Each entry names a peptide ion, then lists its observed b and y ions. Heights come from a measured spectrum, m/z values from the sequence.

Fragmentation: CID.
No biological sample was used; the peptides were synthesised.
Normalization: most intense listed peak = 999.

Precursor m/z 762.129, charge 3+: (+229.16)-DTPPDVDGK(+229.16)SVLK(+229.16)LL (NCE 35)
345.20,170 <b_1>
446.24,170 <b_2>
543.30,20 <b_3>
602.44,100 <y_3>
629.95,40 <y_7(2+)>
640.35,20 <b_4>
658.46,999 <y_8(2+)>
692.38,80 <b_9(2+)>
715.53,120 <y_4>
735.90,30 <b_10(2+)>
755.38,120 <b_5>
765.51,60 <y_10(2+)>
785.43,60 <b_11(2+)>
814.60,40 <y_5>
823.02,30 <y_11(2+)>
841.97,70 <b_12(2+)>
854.45,60 <b_6>
871.55,60 <y_12(2+)>
901.63,80 <y_6>
920.07,400 <y_13(2+)>
969.47,460 <b_7>
970.60,430 <y_14(2+)>
1020.60,10 <b_13(2+)>
1026.49,10 <b_8>
1315.91,20 <y_8>
1682.94,10 <b_12>

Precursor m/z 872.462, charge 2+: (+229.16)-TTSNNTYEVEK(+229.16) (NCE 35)
331.22,170 <b_1>
376.28,889 <y_1>
432.27,160 <b_2>
499.27,10 <y_6(2+)>
505.32,490 <y_2>
519.30,100 <b_3>
556.30,20 <y_7(2+)>
604.39,659 <y_3>
613.32,10 <y_8(2+)>
633.34,200 <b_4>
656.83,10 <y_9(2+)>
707.36,50 <y_10(2+)>
733.43,430 <y_4>
747.38,310 <b_5>
848.43,669 <b_6>
896.49,629 <y_5>
997.54,410 <y_6>
1011.49,270 <b_7>
1111.58,230 <y_7>
1140.54,859 <b_8>
1225.63,240 <y_8>
1239.61,440 <b_9>
1312.66,290 <y_9>
1368.65,999 <b_10>
1413.71,370 <y_10>

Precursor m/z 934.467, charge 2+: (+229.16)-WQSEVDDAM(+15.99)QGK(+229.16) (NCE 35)
760.38,166 <b_4>
779.43,500 <y_5>
894.46,999 <y_6>
974.48,500 <b_6>
1089.51,666 <b_7>

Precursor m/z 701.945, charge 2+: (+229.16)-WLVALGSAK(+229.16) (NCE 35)
376.28,210 <y_1>
388.25,80 <y_6(2+)>
416.25,430 <b_1>
447.31,160 <y_2>
529.33,589 <b_2>
534.34,230 <y_3>
591.37,839 <y_4>
628.40,999 <b_3>
775.49,739 <y_6>
812.52,529 <b_5>
869.54,170 <b_6>
874.56,490 <y_7>
956.58,100 <b_7>
987.64,400 <y_8>
1027.61,50 <b_8>

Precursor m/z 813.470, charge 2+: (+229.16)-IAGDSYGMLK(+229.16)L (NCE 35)
343.25,260 <b_1>
414.29,130 <b_2>
471.31,90 <b_3>
477.29,10 <y_6(2+)>
489.36,220 <y_2>
520.80,30 <y_7(2+)>
578.32,20 <y_8(2+)>
586.34,879 <b_4>
602.44,140 <y_3>
606.83,20 <y_9(2+)>
642.35,20 <y_10(2+)>
673.37,140 <b_5>
733.48,360 <y_4>
747.92,779 <b_10(2+)>
790.51,490 <y_5>
836.44,100 <b_6>
893.46,110 <b_7>
953.57,140 <y_6>
1024.50,160 <b_8>
1040.60,999 <y_7>
1137.58,170 <b_9>
1155.63,80 <y_8>
1212.65,220 <y_9>
1283.69,509 <y_10>

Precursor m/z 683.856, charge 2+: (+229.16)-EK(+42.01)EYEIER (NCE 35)
304.16,20 <y_2>
359.21,120 <b_1>
411.22,20 <b_4(2+)>
417.25,310 <y_3>
475.74,10 <b_5(2+)>
529.32,200 <b_2>
546.29,40 <y_4>
658.36,609 <b_3>
709.35,450 <y_5>
821.42,270 <b_4>
838.39,120 <y_6>
950.47,999 <b_5>
1008.50,310 <y_7>
1063.55,360 <b_6>
1192.59,529 <b_7>

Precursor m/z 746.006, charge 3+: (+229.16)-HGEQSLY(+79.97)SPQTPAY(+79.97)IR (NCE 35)
288.20,40 <y_2>
301.64,60 <y_4(2+)>
341.18,30 <b_4(2+)>
350.16,40 <y_5(2+)>
367.23,50 <b_1>
384.70,50 <b_5(2+)>
400.69,20 <y_6(2+)>
424.25,10 <b_2>
441.24,110 <b_6(2+)>
464.72,40 <y_7(2+)>
513.24,729 <y_8(2+)>
531.23,60 <y_3>
553.29,120 <b_3>
556.76,350 <y_9(2+)>
562.75,390 <b_7(2+)>
602.27,60 <y_4>
606.27,220 <b_8(2+)>
654.79,80 <b_9(2+)>
678.28,90 <y_10(2+)>
681.35,170 <b_4>
699.32,829 <y_5>
718.82,999 <b_10(2+)>
734.82,749 <y_11(2+)>
768.38,70 <b_5>
769.35,130 <b_11(2+)>
778.33,120 <y_12(2+)>
800.37,430 <y_6>
817.87,30 <b_12(2+)>
842.36,30 <y_13(2+)>
853.39,80 <b_13(2+)>
881.47,190 <b_6>
906.88,40 <y_14(2+)>
928.43,30 <y_7>
935.39,30 <y_15(2+)>
974.91,110 <b_14(2+)>
1025.48,270 <y_8>
1031.45,240 <b_15(2+)>
1112.51,140 <y_9>
1124.50,180 <b_7>
1211.53,290 <b_8>
1355.54,50 <y_10>

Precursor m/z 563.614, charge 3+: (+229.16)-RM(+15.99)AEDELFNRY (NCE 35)
424.71,999 <b_5(2+)>
489.23,250 <b_6(2+)>
599.29,250 <y_4>
712.38,250 <y_5>
841.42,749 <y_6>

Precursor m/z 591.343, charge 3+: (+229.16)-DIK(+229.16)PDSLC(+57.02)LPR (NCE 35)
272.17,20 <y_2>
273.15,30 <y_4(2+)>
345.20,130 <b_1>
385.26,20 <y_3>
408.27,140 <b_3(2+)>
430.72,20 <y_7(2+)>
456.80,10 <b_4(2+)>
458.28,40 <b_2>
514.31,999 <b_5(2+)>
545.29,30 <y_4>
557.83,70 <b_6(2+)>
614.37,80 <b_7(2+)>
657.87,60 <y_9(2+)>
658.37,80 <y_5>
694.39,300 <b_8(2+)>
714.42,350 <y_10(2+)>
745.40,659 <y_6>
750.93,180 <b_9(2+)>
799.45,120 <b_10(2+)>
815.54,10 <b_3>
860.43,10 <y_7>
957.48,120 <y_8>

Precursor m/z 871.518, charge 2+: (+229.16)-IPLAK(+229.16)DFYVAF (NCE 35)
343.25,320 <b_1>
491.35,30 <b_5(2+)>
548.86,480 <b_6(2+)>
553.39,20 <b_3>
622.39,150 <b_7(2+)>
624.43,30 <b_4>
700.39,70 <y_10(2+)>
703.93,619 <b_8(2+)>
753.46,909 <b_9(2+)>
788.98,789 <b_10(2+)>
981.69,10 <b_5>
1096.71,40 <b_6>
1118.61,50 <y_7>
1189.65,50 <y_8>
1243.78,20 <b_7>
1302.73,10 <y_9>
1399.78,999 <y_10>
1406.84,10 <b_8>

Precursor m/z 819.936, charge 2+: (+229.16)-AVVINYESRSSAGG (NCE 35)
301.21,440 <b_1>
400.28,699 <b_2>
499.34,779 <b_3>
534.26,60 <y_6>
570.77,40 <y_11(2+)>
612.43,460 <b_4>
620.30,20 <y_12(2+)>
621.30,999 <y_7>
631.36,559 <b_9(2+)>
669.84,60 <y_13(2+)>
674.87,140 <b_10(2+)>
718.39,320 <b_11(2+)>
726.47,539 <b_5>
750.34,200 <y_8>
753.91,460 <b_12(2+)>
782.42,380 <b_13(2+)>
889.53,320 <b_6>
913.40,260 <y_9>
1018.58,799 <b_7>
1027.44,619 <y_10>
1105.61,100 <b_8>
1140.53,759 <y_11>
1239.60,659 <y_12>
1338.66,420 <y_13>

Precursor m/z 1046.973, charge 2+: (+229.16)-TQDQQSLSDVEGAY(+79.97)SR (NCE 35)
331.22,40 <b_1>
459.28,80 <b_2>
488.69,10 <y_8(2+)>
505.18,100 <y_3>
574.30,969 <b_3>
576.22,60 <y_4>
633.24,639 <y_5>
702.36,130 <b_4>
762.28,50 <y_6>
817.84,10 <y_14(2+)>
830.42,230 <b_5>
861.35,999 <y_7>
917.45,160 <b_6>
976.38,190 <y_8>
1030.54,280 <b_7>
1063.41,220 <y_9>
1117.57,120 <b_8>
1176.49,90 <y_10>
1232.60,979 <b_9>
1263.53,200 <y_11>
1331.66,240 <b_10>
1460.71,500 <b_11>
1517.73,50 <b_12>
1519.64,30 <y_13>
1588.77,120 <b_13>
1634.67,50 <y_14>
1831.79,30 <b_14>
1918.83,30 <b_15>

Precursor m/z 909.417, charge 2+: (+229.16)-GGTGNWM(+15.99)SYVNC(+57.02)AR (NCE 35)
287.19,54 <b_1>
344.21,36 <b_2>
406.19,54 <y_3>
445.26,109 <b_3>
502.28,73 <b_4>
520.23,236 <y_4>
616.33,345 <b_5>
619.30,182 <y_5>
658.78,18 <y_10(2+)>
766.32,18 <y_13(2+)>
782.36,182 <y_6>
802.40,400 <b_6>
869.39,999 <y_7>
949.44,164 <b_7>
1016.43,109 <y_8>
1036.47,91 <b_8>
1199.54,182 <b_9>
1202.51,109 <y_9>
1298.60,291 <b_10>
1316.55,54 <y_10>
1373.57,91 <y_11>
1412.65,91 <b_11>
1474.62,36 <y_12>
1531.64,54 <y_13>
1572.68,18 <b_12>
1643.71,109 <b_13>